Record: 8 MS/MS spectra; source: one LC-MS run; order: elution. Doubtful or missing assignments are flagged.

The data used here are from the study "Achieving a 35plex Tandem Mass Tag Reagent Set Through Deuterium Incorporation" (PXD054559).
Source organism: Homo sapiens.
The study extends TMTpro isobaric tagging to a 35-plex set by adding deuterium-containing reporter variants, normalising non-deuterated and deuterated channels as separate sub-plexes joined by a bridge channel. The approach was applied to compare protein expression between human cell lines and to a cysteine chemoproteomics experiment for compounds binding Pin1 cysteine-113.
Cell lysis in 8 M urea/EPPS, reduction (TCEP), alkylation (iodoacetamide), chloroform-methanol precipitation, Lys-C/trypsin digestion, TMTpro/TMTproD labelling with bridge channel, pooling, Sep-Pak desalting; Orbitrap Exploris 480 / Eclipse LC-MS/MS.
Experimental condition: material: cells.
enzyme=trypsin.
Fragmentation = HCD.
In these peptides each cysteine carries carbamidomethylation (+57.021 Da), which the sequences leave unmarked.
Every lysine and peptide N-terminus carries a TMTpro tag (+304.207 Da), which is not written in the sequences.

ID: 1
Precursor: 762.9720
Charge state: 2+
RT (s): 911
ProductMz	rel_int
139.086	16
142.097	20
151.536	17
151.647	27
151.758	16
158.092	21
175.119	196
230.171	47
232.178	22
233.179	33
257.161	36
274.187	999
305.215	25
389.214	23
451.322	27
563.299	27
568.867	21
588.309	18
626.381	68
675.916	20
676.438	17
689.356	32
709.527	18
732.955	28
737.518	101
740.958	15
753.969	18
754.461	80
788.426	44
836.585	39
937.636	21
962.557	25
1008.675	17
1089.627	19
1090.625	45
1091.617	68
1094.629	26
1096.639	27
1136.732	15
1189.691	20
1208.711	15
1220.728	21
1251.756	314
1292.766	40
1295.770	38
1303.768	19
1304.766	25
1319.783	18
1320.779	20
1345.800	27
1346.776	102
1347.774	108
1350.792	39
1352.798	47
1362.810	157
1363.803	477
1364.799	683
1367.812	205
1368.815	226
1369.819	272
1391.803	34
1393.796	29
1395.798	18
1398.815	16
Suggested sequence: KVTAQDVR (99%)
Mass error: +0.9 ppm; Organism: Homo sapiens
Peak identities: 274.187 is y2; 1251.756 is b6; 175.119 is y1; 737.518 is b1; 754.461 is p-NH3^2; 626.381 is b6^2; 788.426 is y7; 836.585 is b2; 257.161 is y2-NH3; 689.356 is y6; 305.215 is whole tag; 389.214 is y3; 568.867 is b5^2; 937.636 is b3; 158.092 is y1-NH3; 675.916 is b7^2; 588.309 is y5; 753.969 is p-H2O^2; 709.527 is a1; 1008.675 is b4; 1136.732 is b5

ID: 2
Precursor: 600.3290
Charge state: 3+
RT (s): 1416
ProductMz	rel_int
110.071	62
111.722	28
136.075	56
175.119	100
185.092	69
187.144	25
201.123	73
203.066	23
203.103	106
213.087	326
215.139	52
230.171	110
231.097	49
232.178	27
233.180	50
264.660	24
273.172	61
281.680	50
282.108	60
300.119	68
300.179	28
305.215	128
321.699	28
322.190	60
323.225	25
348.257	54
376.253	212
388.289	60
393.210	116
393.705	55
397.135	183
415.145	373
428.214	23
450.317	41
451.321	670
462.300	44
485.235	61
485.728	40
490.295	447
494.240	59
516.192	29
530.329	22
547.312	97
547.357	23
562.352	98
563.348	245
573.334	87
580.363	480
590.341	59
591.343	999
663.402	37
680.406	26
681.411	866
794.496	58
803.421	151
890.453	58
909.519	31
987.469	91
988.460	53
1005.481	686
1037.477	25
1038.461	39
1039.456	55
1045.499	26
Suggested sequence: ANTPDSDITEK (99%)
Mass error: +2.6 ppm; Organism: Homo sapiens
Peak identities: 591.343 is b3; 681.411 is y3; 1005.481 is b7; 451.321 is y1; 580.363 is y2; 490.295 is b2; 415.145 is internal-PDSD; 213.087 is internal-PD; 563.348 is a3; 376.253 is b1; 803.421 is b5; 305.215 is whole tag; 203.103 is internal-TE-CO; 562.352 is y2-H2O; 987.469 is b7-H2O; 573.334 is b3-H2O; 185.092 is internal-PD-CO; 300.119 is internal-PDS; 282.108 is internal-PDS-H2O; 794.496 is y4; 890.453 is b6; 348.257 is a1; 988.460 is b7-NH3; 215.139 is internal-IT; 281.680 is y2-H2O^2; 231.097 is internal-TE; 462.300 is a2; 663.402 is y3-H2O; 909.519 is y5; 187.144 is internal-IT-CO; 203.066 is internal-DS

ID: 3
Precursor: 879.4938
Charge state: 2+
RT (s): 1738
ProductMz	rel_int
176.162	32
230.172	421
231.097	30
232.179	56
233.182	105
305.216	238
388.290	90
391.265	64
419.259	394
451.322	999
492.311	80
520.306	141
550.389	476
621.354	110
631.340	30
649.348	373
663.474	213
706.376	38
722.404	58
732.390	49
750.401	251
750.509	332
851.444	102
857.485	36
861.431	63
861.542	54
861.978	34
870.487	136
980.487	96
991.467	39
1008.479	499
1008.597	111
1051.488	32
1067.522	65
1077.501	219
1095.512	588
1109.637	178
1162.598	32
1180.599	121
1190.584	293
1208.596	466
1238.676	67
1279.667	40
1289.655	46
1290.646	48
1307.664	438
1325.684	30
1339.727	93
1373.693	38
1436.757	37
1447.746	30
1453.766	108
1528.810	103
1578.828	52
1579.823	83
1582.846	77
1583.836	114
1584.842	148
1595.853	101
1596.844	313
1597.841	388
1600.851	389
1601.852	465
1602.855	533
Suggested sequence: NTETEESLVK (99%)
Mass error: +1.5 ppm; Organism: Homo sapiens
Peak identities: 451.322 is y1; 1095.512 is b7; 1008.479 is b6; 550.389 is y2; 1208.596 is b8; 1307.664 is b9; 419.259 is b1; 649.348 is b3; 750.509 is y4; 1190.584 is b8-H2O; 750.401 is b4; 305.216 is whole tag; 1077.501 is b7-H2O; 663.474 is y3; 1109.637 is y7; 520.306 is b2; 870.487 is p-H2O^2; 1180.599 is a8; 1008.597 is y6; 621.354 is a3; 980.487 is a6; 1339.727 is y9; 492.311 is a2; 1238.676 is y8; 1067.522 is a7; 391.265 is a1; 861.431 is b5-H2O; 722.404 is a4; 861.542 is y5-H2O; 732.390 is b4-H2O; 1290.646 is b9-NH3; 1289.655 is b9-H2O; 1279.667 is a9; 991.467 is b6-NH3; 231.097 is internal-TE; 631.340 is b3-H2O

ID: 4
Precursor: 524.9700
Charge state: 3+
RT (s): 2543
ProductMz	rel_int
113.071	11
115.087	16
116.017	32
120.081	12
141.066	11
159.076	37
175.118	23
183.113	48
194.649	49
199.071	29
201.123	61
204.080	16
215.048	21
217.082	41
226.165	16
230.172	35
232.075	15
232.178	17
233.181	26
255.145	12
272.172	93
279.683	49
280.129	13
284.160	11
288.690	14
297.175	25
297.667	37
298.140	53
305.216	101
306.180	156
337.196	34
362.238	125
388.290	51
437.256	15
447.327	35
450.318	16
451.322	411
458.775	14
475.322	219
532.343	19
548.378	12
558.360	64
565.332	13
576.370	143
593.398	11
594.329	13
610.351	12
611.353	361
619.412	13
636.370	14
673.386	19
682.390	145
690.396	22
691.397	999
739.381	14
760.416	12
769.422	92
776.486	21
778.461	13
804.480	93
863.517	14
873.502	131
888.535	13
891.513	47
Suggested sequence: GLTDLSACK (99%)
Mass error: +2.8 ppm; Organism: Homo sapiens
Peak identities: 691.397 is b4; 451.322 is y1; 611.353 is y2; 475.322 is b2; 306.180 is y2^2; 682.390 is y3; 576.370 is b3; 873.502 is b6-H2O; 362.238 is b1; 305.216 is whole tag; 804.480 is b5; 769.422 is y4; 558.360 is b3-H2O; 201.123 is internal-LS; 183.113 is internal-LS-H2O; 891.513 is b6; 217.082 is internal-TD; 159.076 is internal-SA; 297.667 is y2-NH3^2; 447.327 is a2; 199.071 is internal-TD-H2O; 776.486 is a5; 673.386 is b4-H2O; 226.165 is y1^2; 204.080 is internal-AC-CO; 232.075 is internal-AC; 863.517 is a6; 594.329 is y2-NH3; 548.378 is a3; 141.066 is internal-SA-H2O

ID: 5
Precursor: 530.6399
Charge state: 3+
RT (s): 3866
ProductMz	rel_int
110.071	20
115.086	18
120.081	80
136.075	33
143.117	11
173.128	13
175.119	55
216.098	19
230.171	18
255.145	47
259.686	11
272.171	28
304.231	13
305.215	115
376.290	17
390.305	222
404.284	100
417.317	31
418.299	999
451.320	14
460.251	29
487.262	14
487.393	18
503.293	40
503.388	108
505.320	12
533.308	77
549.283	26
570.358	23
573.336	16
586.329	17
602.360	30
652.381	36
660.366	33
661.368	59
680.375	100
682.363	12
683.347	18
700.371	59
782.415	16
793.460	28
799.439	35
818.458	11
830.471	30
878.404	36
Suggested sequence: VPCVGLSIGVER (90%)
Mass error: +3.0 ppm
Peak identities: 305.215 is whole tag; 404.284 is b1; 661.368 is b3; 175.119 is y1; 799.439 is b5-H2O; 660.366 is y6; 830.471 is y8; 460.251 is y4; 376.290 is a1; 573.336 is y5

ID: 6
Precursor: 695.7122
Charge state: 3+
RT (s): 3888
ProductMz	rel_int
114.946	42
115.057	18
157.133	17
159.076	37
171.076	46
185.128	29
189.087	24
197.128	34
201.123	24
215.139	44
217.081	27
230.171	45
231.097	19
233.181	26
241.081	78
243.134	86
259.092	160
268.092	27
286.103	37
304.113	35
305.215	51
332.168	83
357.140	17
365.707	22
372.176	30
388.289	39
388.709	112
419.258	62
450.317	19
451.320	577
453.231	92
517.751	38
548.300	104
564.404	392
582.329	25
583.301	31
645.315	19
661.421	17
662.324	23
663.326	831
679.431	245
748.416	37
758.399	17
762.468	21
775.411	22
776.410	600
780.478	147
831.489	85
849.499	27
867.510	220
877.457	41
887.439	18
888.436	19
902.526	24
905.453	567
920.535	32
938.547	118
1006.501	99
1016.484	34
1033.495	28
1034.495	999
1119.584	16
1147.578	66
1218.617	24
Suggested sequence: NEDLEEIASTDLK (99%)
Mass error: +0.6 ppm; Organism: Homo sapiens
Peak identities: 1034.495 is b6; 663.326 is b3; 776.410 is b4; 451.320 is y1; 905.453 is b5; 564.404 is y2; 679.431 is y3; 867.510 is y5; 259.092 is internal-EE; 780.478 is y4; 938.547 is y6; 548.300 is b2; 1006.501 is a6; 243.134 is internal-LE; 241.081 is internal-EE-H2O; 1147.578 is b7; 419.258 is b1; 305.215 is whole tag; 171.076 is internal-ST-H2O; 215.139 is internal-LE-CO; 877.457 is a5; 748.416 is a4; 286.103 is internal-STD-H2O; 159.076 is internal-AS; 304.113 is internal-STD; 1016.484 is b6-H2O; 920.535 is y6-H2O; 372.176 is internal-LEE; 185.128 is internal-IA; 849.499 is y5-H2O; 217.081 is internal-TD; 582.329 is y8-NH3^2; 1218.617 is b8; 189.087 is internal-ST; 762.468 is y4-H2O; 231.097 is internal-EE-CO; 888.436 is b5-H2O 13C; 645.315 is b3-H2O; 887.439 is b5-H2O; 157.133 is internal-IA-CO; 661.421 is y3-H2O; 758.399 is b4-H2O; 1119.584 is a7

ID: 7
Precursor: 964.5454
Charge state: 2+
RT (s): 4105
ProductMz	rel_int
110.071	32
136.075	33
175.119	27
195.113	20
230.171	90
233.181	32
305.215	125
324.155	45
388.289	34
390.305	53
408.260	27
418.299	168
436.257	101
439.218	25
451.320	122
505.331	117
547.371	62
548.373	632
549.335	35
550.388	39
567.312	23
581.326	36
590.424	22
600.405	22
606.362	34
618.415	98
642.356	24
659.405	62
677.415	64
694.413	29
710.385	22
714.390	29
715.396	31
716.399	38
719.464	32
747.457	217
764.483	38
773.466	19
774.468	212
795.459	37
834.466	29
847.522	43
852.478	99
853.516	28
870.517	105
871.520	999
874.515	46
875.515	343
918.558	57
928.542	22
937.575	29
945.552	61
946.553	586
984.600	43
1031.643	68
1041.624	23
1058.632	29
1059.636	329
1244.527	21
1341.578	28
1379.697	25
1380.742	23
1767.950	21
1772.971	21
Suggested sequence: MLGPEGGEGFVVK (65%) or other (35%)
Peak identities: 305.215 is whole tag; 451.320 is y1; 436.257 is b1; 550.388 is y2; 549.335 is b2; 606.362 is b3; 408.260 is a1

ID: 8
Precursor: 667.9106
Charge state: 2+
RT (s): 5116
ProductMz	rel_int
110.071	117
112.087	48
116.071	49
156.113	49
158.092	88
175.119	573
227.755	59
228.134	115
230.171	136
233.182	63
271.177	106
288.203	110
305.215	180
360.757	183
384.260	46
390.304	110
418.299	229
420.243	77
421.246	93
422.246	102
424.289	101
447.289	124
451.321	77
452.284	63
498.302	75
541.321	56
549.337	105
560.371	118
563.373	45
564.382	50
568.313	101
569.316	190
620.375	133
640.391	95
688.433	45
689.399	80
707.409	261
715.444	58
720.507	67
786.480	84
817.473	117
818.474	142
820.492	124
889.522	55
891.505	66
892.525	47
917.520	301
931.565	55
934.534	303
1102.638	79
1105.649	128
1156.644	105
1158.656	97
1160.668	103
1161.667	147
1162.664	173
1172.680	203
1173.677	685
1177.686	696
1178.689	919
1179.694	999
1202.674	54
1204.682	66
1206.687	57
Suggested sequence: IMASLNLLR (99%)
Mass error: -0.7 ppm; Organism: Homo sapiens
Peak identities: 175.119 is y1; 934.534 is b6; 917.520 is y8; 707.409 is b4; 418.299 is b1; 305.215 is whole tag; 620.375 is b3; 820.492 is b5; 288.203 is y2; 390.304 is a1; 271.177 is y2-NH3; 549.337 is b2; 158.092 is y1-NH3; 786.480 is y7; 689.399 is b4-H2O; 498.302 is y4-NH3; 715.444 is y6; 112.087 is imm(R-NH3); 384.260 is y3-NH3